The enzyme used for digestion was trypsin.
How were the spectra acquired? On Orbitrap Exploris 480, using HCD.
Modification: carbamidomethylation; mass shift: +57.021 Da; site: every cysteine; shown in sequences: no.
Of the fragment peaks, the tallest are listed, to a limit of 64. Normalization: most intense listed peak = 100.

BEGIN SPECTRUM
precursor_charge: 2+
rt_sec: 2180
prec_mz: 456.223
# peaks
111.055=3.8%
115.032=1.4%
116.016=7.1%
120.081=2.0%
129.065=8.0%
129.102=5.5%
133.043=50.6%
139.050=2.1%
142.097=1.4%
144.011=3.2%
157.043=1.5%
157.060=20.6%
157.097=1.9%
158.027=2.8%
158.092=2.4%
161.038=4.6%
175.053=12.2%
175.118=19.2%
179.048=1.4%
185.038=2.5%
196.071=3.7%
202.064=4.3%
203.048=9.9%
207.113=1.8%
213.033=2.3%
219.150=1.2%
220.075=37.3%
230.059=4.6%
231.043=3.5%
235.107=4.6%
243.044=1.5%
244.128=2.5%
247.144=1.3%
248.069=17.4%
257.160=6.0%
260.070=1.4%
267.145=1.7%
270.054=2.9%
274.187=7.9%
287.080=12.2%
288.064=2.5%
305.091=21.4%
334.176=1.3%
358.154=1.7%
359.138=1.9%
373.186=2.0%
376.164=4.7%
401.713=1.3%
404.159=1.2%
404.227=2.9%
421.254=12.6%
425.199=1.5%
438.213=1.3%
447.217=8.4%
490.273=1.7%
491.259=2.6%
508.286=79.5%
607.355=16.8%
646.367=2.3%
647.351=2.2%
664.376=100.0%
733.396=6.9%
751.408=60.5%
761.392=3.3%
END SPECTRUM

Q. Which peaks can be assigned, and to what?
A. 175.118 -> y1, 274.187 -> y2, 421.254 -> y3, 508.286 -> y4, 607.355 -> y5, 664.376 -> y6, 751.408 -> y7, 248.069 -> b2, 305.091 -> b3, 404.159 -> b4, 158.092 -> y1-17, 257.160 -> y2-17, 404.227 -> y3-17, 490.273 -> y4-18, 491.259 -> y4-17, 646.367 -> y6-18, 647.351 -> y6-17, 733.396 -> y7-18, 230.059 -> b2-18, 287.080 -> b3-18, 133.043 -> a1, 220.075 -> a2, 376.164 -> a4, 447.217 -> p-18^2+, 129.102 -> int GV-28, 157.097 -> int GV, 207.113 -> int SF-28, 219.150 -> int FV-28, 235.107 -> int SF, 244.128 -> int SGV, 247.144 -> int FV, 334.176 -> int VSF, 120.081 -> imm F

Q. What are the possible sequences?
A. CSGVSFVR (99%)

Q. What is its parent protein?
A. Cruciferin BnC1 (BnC1, P33523, Brassica napus), residues 63 to 70; the same sequence is also encoded elsewhere (other genes: 15).

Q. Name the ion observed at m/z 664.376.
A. m/z: 664.376 | Ion: y6 | Description: the last 6 residues (GVSFVR), charge 1+

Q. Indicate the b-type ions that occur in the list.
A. b2, b3 and b4.

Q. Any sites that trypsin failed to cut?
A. It has none.